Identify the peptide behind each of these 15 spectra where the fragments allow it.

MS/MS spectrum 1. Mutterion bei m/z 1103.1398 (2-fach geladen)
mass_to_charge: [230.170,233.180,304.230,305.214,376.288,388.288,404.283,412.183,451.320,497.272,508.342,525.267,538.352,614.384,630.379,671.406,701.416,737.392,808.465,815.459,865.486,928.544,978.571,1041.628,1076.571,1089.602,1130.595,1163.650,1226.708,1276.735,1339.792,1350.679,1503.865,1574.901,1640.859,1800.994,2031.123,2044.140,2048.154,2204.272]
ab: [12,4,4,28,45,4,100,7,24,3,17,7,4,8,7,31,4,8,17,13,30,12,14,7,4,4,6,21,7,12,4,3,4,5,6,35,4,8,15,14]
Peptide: (tmtpro)-VPEANILGQIGHGYK(tmtpro) at M+1 (prob. 99%)
Intensity explained: 82%
Bonds covered: 12 of 14
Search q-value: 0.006
Observed mass: 2204.265 Da (M+1 peak)
Assigned peaks:
- 305.214: whole tag
- 376.288: a1
- 404.283: b1
- 412.183: internal PEAN
- 451.320: y1
- 525.267: internal PEANI
- 614.384: y2
- 630.379: b3
- 671.406: y3
- 701.416: b4
- 808.465: y4
- 815.459: b5
- 865.486: y5
- 928.544: b6
- 978.571: y6
- 1041.628: b7
- 1089.602: y7-NH3
- 1163.650: y8
- 1226.708: b9
- 1276.735: y9
- 1339.792: b10
- 1503.865: y11
- 1574.901: y12
- 1800.994: y14
- 2204.272: prec

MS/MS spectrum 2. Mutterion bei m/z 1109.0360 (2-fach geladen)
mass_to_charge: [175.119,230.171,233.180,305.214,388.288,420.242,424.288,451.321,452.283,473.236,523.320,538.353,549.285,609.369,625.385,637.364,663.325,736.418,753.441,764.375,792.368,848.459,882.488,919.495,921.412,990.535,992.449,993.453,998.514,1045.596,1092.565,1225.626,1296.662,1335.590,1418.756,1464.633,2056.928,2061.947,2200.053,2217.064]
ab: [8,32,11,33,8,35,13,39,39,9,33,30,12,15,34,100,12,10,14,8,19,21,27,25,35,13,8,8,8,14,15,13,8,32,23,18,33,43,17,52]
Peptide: (tmtpro)-N(deam)ENEEADLDEQSSK(tmtpro) (prob. 99%)
Intensity explained: 48%
Bonds covered: 11 of 13
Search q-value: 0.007
Observed mass: 2216.057 Da
Assigned peaks:
- 305.214: whole tag
- 420.242: b1
- 451.321: y1
- 538.353: y2
- 549.285: b2
- 625.385: y3
- 663.325: b3
- 736.418: y4-NH3
- 753.441: y4
- 764.375: a4
- 792.368: b4
- 882.488: y5
- 921.412: b5
- 992.449: b6
- 993.453: b6 isotope
- 1225.626: y8
- 1296.662: y9
- 1335.590: b9
- 1464.633: b10
- 2217.064: prec

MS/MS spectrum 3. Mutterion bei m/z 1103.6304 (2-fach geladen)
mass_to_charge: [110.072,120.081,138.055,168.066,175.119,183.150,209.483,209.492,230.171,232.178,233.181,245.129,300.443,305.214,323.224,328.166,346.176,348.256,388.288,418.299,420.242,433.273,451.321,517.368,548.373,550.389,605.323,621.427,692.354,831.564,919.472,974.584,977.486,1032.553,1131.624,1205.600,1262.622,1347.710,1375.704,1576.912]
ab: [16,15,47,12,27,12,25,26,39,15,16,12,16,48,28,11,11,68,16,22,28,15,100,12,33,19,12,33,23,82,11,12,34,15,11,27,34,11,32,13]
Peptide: (tmtpro)-N(deam)GQSLGDLDGIPIAVK(tmtpro) (prob. 99%)
Intensity explained: 46%
Bonds covered: 10 of 15
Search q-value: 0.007
Observed mass: 2205.246 Da
Assigned peaks:
- 305.214: whole tag
- 420.242: b1
- 451.321: y1
- 550.389: y2
- 605.323: b3
- 621.427: y3
- 692.354: b4
- 831.564: y5
- 977.486: b7
- 1205.600: b9
- 1262.622: b10
- 1347.710: a11
- 1375.704: b11

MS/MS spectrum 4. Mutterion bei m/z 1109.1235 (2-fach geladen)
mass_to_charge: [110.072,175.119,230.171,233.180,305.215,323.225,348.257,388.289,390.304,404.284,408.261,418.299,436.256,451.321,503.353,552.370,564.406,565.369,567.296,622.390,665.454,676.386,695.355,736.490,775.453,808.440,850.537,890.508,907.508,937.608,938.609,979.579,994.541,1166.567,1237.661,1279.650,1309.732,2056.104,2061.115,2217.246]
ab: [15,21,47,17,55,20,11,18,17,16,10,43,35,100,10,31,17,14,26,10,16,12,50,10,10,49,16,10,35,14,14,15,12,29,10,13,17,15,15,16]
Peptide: (tmtpro)-MMQLVSSGVENALTK(tmtpro) at M+1 (prob. 99%)
Intensity explained: 53%
Bonds covered: 12 of 14
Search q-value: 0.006
Observed mass: 2216.232 Da (M+1 peak)
Assigned peaks:
- 305.215: whole tag
- 408.261: a1
- 436.256: b1
- 451.321: y1
- 552.370: y2
- 567.296: b2
- 665.454: y3
- 695.355: b3
- 736.490: y4
- 808.440: b4
- 850.537: y5
- 907.508: b5
- 979.579: y6
- 994.541: b6
- 1237.661: b9
- 1309.732: y10

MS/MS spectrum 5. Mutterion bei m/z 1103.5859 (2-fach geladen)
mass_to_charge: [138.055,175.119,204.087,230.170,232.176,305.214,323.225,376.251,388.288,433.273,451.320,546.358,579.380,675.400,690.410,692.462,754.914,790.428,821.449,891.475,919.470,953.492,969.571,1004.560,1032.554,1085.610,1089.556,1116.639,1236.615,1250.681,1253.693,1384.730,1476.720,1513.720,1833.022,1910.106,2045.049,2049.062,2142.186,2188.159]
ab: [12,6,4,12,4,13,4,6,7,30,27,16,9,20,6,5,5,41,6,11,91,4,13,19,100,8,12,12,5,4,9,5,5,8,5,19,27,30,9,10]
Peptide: (tmtpro)-ALSNMMHFGGYIQK(tmtpro) at M+1 (prob. 90%)
Intensity explained: 21%
Bonds covered: 9 of 13
Observed mass: 2205.157 Da (M+1 peak)
Assigned peaks:
- 305.214: whole tag
- 376.251: b1
- 451.320: y1
- 579.380: y2
- 690.410: b4
- 692.462: y3
- 821.449: b5
- 969.571: y6
- 1089.556: b7
- 1116.639: y7
- 1236.615: b8
- 1253.693: y8
- 1384.730: y9
- 1513.720: b11

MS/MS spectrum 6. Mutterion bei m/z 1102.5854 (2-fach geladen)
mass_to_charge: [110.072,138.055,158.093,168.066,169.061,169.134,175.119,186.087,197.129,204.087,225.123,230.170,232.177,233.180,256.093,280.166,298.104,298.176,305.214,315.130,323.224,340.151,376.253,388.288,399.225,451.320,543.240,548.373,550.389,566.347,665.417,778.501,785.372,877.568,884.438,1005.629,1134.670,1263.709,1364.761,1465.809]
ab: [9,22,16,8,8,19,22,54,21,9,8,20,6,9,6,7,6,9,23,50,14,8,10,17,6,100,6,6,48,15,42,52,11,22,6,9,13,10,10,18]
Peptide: NAELDPVTTEEQVLDVK(tmtpro) (prob. 99%)
Intensity explained: 73%
Bonds covered: 13 of 16
Observed mass: 2203.156 Da
Assigned peaks:
- 158.093: a2
- 169.061: b2-NH3
- 169.134: internal PV-CO
- 186.087: b2
- 197.129: internal PV
- 280.166: internal PVT-H2O
- 298.104: b3-NH3
- 298.176: internal PVT
- 305.214: whole tag
- 315.130: b3
- 399.225: internal PVTT
- 451.320: y1
- 543.240: b5
- 550.389: y2
- 665.417: y3
- 778.501: y4
- 877.568: y5
- 1005.629: y6
- 1134.670: y7
- 1263.709: y8
- 1364.761: y9
- 1465.809: y10

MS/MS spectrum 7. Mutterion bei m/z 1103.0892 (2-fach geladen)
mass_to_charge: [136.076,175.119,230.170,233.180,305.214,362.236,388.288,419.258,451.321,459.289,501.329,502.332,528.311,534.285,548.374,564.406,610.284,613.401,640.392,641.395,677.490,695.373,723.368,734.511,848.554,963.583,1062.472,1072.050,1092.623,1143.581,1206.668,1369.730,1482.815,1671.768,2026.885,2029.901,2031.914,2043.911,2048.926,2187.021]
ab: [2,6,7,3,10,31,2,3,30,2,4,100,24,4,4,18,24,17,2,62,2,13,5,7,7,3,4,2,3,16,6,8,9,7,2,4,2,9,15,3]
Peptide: (tmtpro)-GPC(triox)IIYNEDNGIIK(tmtpro) (prob. 90%)
Intensity explained: 38%
Bonds covered: 13 of 13
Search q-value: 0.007
Observed mass: 2204.164 Da
Assigned peaks:
- 136.076: imm Y
- 305.214: whole tag
- 362.236: b1
- 451.321: y1
- 459.289: b2
- 564.406: y2
- 610.284: b3
- 677.490: y3
- 695.373: a4
- 723.368: b4
- 734.511: y4
- 848.554: y5
- 963.583: y6
- 1092.623: y7
- 1206.668: y8
- 1369.730: y9
- 1482.815: y10

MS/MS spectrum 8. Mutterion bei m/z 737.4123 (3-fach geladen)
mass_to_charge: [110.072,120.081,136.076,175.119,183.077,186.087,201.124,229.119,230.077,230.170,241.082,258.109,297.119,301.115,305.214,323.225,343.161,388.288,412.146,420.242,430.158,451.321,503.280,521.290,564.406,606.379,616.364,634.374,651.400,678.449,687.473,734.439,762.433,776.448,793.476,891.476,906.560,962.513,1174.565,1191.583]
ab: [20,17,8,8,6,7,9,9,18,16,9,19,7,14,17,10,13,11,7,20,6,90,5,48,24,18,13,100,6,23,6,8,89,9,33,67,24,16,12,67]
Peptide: (tmtpro)-DTLQEANDILN(deam)NLK(tmtpro) (prob. 95%)
Intensity explained: 86%
Bonds covered: 12 of 13
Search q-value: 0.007
Observed mass: 2209.215 Da
Assigned peaks:
- 186.087: internal AN
- 201.124: internal DI-CO
- 229.119: internal DI
- 230.077: internal ND
- 258.109: internal QE
- 301.115: internal AND
- 305.214: whole tag
- 343.161: internal NDI
- 420.242: b1
- 430.158: internal EAND
- 451.321: y1
- 503.280: b2-H2O
- 521.290: b2
- 564.406: y2
- 606.379: a3
- 616.364: b3-H2O
- 634.374: b3
- 678.449: y3
- 734.439: a4
- 762.433: b4
- 776.448: y4-NH3
- 793.476: y4
- 891.476: b5
- 906.560: y5
- 962.513: b6
- 1174.565: b8-NH3
- 1191.583: b8

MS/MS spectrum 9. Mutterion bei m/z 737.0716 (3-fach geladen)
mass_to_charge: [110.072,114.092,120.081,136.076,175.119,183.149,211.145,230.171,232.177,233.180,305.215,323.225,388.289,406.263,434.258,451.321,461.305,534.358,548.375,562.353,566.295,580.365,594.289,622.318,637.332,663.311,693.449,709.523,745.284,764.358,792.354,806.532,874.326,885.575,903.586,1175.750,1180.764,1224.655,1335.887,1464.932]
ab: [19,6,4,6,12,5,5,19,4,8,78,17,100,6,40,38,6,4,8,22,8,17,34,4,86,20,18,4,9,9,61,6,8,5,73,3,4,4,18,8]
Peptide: (tmtpro)-EC(cam)C(triox)EK(tmtpro)PLLEK(tmtpro) (prob. 90%)
Intensity explained: 48%
Bonds covered: 9 of 9
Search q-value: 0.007
Observed mass: 2208.193 Da
Assigned peaks:
- 305.215: whole tag
- 406.263: a1
- 434.258: b1
- 451.321: y1
- 562.353: y2-H2O
- 566.295: a2
- 580.365: y2
- 594.289: b2
- 693.449: y3
- 745.284: b3
- 806.532: y4
- 874.326: b4
- 885.575: y5-H2O
- 903.586: y5
- 1335.887: y6
- 1464.932: y7

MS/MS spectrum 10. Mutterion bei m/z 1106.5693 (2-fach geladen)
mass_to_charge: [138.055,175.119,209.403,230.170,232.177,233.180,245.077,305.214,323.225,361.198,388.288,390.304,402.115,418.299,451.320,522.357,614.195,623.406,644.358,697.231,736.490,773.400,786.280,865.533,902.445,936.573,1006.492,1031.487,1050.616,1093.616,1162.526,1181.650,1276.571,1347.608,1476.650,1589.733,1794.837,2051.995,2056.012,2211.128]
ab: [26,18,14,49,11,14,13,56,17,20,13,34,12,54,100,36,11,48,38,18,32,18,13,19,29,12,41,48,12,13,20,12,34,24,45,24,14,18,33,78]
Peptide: (tmtpro)-LE(-h2o)DEEEMNAELTAK(tmtpro) (prob. 70%); (tmtpro)-LED(-h2o)EEEMNAELTAK(tmtpro) (prob. 20%)
The peaks do not settle the modification site.
Observed mass: 2211.124 Da
Assigned peaks for the leading candidate:
- 245.077: internal DE
- 305.214: whole tag
- 390.304: a1
- 418.299: b1
- 451.320: y1
- 522.357: y2
- 623.406: y3
- 644.358: b3
- 736.490: y4
- 773.400: b4
- 865.533: y5
- 902.445: b5
- 936.573: y6
- 1031.487: b6
- 1050.616: y7
- 1162.526: b7
- 1181.650: y8
- 1276.571: b8
- 1347.608: b9
- 1476.650: b10
- 1589.733: b11
- 1794.837: y13

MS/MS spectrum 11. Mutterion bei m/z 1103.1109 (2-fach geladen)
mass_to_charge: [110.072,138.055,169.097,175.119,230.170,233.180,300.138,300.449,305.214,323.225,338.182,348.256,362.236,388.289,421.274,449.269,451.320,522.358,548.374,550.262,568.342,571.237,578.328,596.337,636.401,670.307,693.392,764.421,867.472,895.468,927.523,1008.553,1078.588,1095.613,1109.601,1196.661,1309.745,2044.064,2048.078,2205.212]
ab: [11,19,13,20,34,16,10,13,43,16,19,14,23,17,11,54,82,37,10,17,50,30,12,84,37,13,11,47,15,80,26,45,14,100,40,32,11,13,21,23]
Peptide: (tmtpro)-GSFPAMITPAYQNAK(tmtpro) at M+1 (prob. 99%)
Intensity explained: 74%
Bonds covered: 12 of 14
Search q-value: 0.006
Observed mass: 2204.207 Da (M+1 peak)
Assigned peaks:
- 169.097: internal PA
- 300.138: internal PAM
- 305.214: whole tag
- 362.236: b1
- 421.274: a2
- 449.269: b2
- 451.320: y1
- 522.358: y2
- 568.342: a3
- 578.328: b3-H2O
- 596.337: b3
- 636.401: y3
- 693.392: b4
- 764.421: b5
- 867.472: a6
- 895.468: b6
- 927.523: y5
- 1008.553: b7
- 1078.588: y7-NH3
- 1095.613: y7
- 1109.601: b8
- 1196.661: y8
- 1309.745: y9

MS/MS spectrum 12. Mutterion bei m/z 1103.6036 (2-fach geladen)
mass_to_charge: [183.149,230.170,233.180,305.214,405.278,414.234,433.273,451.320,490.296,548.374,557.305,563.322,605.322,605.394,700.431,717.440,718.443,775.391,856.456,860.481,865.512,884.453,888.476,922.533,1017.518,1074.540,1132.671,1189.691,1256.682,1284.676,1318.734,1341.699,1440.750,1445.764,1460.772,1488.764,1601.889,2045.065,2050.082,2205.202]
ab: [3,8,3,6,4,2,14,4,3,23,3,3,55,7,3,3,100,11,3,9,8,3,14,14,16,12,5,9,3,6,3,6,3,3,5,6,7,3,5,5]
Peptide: (tmtpro)-QGDP(ox)GIEGPIGFP(ox)GPK(tmtpro) (prob. 75%)
Observed mass: 2205.193 Da
Assigned peaks:
- 305.214: whole tag
- 405.278: a1
- 433.273: b1
- 451.320: y1
- 490.296: b2
- 548.374: y2
- 605.322: b3
- 605.394: y3
- 700.431: y4-H2O
- 718.443: y4
- 775.391: b5
- 860.481: a6
- 865.512: y5
- 888.476: b6
- 922.533: y6
- 1017.518: b7
- 1074.540: b8
- 1132.671: y8
- 1189.691: y9
- 1256.682: a10
- 1284.676: b10
- 1318.734: y10
- 1341.699: b11
- 1460.772: a12
- 1488.764: b12
- 1601.889: y13

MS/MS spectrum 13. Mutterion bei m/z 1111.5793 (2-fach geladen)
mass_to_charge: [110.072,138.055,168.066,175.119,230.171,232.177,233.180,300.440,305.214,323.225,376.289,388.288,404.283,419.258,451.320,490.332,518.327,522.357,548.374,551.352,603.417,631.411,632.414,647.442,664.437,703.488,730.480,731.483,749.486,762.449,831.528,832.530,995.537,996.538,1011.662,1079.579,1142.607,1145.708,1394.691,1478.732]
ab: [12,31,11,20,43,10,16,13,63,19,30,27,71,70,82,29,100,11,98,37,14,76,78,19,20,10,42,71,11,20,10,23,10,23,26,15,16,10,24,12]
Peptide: (tmtpro)-VFITDDFHDM(ox)MPK(tmtpro) at M+2 (prob. 55%); (tmtpro)-VFITDDFHDMM(ox)PK(tmtpro) at M+2 (prob. 35%)
The peaks do not settle the modification site.
Observed mass: 2221.144 Da (M+2 peak)
Assigned peaks for the leading candidate:
- 110.072: imm H
- 305.214: whole tag
- 376.289: a1
- 404.283: b1
- 451.320: y1
- 548.374: y2
- 551.352: b2
- 664.437: b3
- 762.449: y4-CH4SO
- 995.537: b6
- 996.538: b6 isotope
- 1142.607: b7
- 1394.691: b9

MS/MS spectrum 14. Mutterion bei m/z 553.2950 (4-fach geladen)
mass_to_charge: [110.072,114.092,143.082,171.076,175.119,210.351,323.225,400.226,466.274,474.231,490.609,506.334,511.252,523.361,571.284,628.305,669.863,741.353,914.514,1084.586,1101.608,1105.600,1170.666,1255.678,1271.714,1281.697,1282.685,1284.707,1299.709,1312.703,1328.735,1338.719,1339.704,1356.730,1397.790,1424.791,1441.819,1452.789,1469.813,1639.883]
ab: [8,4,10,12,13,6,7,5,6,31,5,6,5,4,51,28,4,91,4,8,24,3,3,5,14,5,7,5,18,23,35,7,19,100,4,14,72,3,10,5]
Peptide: (tmtpro)-RGARGEP(ox)GPTGLP(ox)GPP(ox)GER (prob. 70%)
Observed mass: 2209.151 Da
Assigned peaks:
- 143.082: internal P(ox)G-CO
- 171.076: internal P(ox)G
- 175.119: y1
- 400.226: b9+++
- 466.274: b6++
- 474.231: y4
- 490.609: b12+++
- 571.284: y5
- 628.305: y6
- 669.863: b11-H2O++
- 741.353: y7
- 914.514: b6-NH3
- 1084.586: b8-NH3
- 1101.608: b8
- 1271.714: a10
- 1281.697: b10-H2O
- 1282.685: b10-NH3
- 1299.709: b10
- 1328.735: a11
- 1338.719: b11-H2O
- 1339.704: b11-NH3
- 1356.730: b11
- 1441.819: a12
- 1452.789: b12-NH3
- 1469.813: b12
- 1639.883: b14

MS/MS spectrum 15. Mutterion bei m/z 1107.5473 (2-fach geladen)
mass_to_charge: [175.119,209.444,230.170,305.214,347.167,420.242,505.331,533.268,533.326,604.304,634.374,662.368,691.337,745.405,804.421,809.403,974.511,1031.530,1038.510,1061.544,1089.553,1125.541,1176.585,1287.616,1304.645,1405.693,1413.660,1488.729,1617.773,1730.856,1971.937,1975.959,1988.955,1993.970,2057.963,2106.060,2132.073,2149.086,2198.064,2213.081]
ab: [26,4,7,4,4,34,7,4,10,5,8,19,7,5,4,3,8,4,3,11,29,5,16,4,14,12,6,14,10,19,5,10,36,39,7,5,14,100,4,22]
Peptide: (tmtpro)-DIQ(deam)M(ox)TQSPSTLSASVGDR (prob. 99%)
Intensity explained: 52%
Bonds covered: 13 of 17
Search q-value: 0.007
Observed mass: 2213.080 Da
Assigned peaks:
- 175.119: y1
- 305.214: whole tag
- 347.167: y3
- 420.242: b1
- 505.331: a2
- 533.268: y5
- 533.326: b2
- 604.304: y6
- 634.374: a3
- 662.368: b3
- 691.337: y7
- 745.405: b4-CH4SO
- 804.421: y8
- 809.403: b4
- 974.511: b6-CH4SO
- 1038.510: b6
- 1061.544: b7-CH4SO
- 1089.553: y11
- 1125.541: b7
- 1176.585: y12
- 1287.616: y13-NH3
- 1304.645: y13
- 1405.693: y14
- 1488.729: y15-CH4SO
- 1617.773: y16-CH4SO
- 1730.856: y17-CH4SO

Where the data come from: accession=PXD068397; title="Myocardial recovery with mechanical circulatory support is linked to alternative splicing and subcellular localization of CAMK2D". This one is from Homo sapiens. The study seeks molecular signatures of myocardial recovery (reverse remodeling) after left ventricular assist device support in heart failure. Paired pre- and post-LVAD myocardial samples from responders and non-responders, plus non-failing control hearts, were profiled by RNA-seq and TMT proteomics and phosphoproteomics, with follow-up in rodent cardiomyocytes and engineered heart tissues. Enzyme: trypsin. Spectra from Q Exactive HF-X. Where isotope peaks gave a fragment's charge, it was converted to its singly charged m/z.